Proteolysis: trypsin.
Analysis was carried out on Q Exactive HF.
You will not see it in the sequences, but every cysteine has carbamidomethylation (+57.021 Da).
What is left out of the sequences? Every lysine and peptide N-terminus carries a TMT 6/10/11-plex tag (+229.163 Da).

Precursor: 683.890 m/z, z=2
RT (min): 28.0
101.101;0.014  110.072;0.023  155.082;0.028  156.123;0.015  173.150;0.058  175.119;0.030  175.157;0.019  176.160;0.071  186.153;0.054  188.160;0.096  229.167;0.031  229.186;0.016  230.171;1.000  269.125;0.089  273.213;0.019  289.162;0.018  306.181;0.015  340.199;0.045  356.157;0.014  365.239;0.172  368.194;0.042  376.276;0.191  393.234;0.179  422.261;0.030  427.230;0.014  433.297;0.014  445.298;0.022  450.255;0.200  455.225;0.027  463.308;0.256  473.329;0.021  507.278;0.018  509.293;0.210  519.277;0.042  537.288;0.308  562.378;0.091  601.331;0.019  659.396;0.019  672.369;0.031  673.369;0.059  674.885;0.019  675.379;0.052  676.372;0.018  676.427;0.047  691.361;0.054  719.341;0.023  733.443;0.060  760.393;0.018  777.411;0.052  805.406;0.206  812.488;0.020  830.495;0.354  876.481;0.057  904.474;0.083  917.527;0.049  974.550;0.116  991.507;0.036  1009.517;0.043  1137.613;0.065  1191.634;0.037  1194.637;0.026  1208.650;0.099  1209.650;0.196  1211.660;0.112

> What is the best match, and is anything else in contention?
YGSPGNVSK (prob. 99%)

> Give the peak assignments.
{"376.276": "y1", "463.308": "y2", "562.378": "y3", "676.427": "y4", "733.443": "y5", "830.495": "y6", "917.527": "y7", "974.550": "y8", "393.234": "b1", "450.255": "b2", "537.288": "b3", "691.361": "b5", "805.406": "b6", "904.474": "b7", "991.507": "b8", "445.298": "y2-18", "659.396": "y4-17", "812.488": "y6-18", "519.277": "b3-18", "365.239": "a1", "422.261": "a2", "509.293": "a3", "777.411": "a6", "876.481": "a7", "674.885": "prec-18(2+)", "675.379": "prec-17(2+)", "155.082": "internal PG", "269.125": "internal PGN", "356.157": "internal SPGN", "368.194": "internal PGNV", "455.225": "internal PGNVS", "230.171": "whole tag"}

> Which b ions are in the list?
b1, b2, b3, b5, b6, b7 and b8.

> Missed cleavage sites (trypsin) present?
None were missed.

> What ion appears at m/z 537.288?
It is b3 at m/z 537.288: the first 3 residues (YGS), charge 1+.

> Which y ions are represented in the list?
y1, y2, y3, y4, y5, y6, y7 and y8.